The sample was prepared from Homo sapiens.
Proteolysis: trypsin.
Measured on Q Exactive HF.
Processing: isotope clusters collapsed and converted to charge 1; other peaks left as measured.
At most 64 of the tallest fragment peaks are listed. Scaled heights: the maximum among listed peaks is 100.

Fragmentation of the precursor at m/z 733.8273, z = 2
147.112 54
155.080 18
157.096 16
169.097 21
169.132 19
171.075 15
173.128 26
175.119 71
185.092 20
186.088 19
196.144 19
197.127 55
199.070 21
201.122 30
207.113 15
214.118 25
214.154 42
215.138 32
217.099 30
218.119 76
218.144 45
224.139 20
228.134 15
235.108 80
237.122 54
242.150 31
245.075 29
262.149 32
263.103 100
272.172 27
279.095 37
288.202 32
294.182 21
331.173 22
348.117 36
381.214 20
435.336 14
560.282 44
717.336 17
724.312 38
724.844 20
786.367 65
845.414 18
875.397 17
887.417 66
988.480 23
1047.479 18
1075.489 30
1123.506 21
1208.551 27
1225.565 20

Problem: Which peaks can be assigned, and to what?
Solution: 147.112 (y1); 294.182 (y2); 381.214 (y3); 786.367 (y7); 887.417 (y8); 988.480 (y9); 1075.489 (y10); 263.103 (b2); 235.108 (a2)

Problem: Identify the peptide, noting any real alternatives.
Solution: FDESTTGSNFSFK, probability 99%

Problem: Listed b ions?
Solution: b2.

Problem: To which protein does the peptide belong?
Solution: RanBP2-like and GRIP domain-containing protein 3 (RGPD3, A6NKT7), residues 1285 to 1297 (shared; other genes: 2).

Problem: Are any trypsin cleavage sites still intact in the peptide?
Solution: None were missed.

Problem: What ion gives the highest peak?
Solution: The ion b2 accounts for m/z 263.103: the first 2 residues (FD), charge 1+.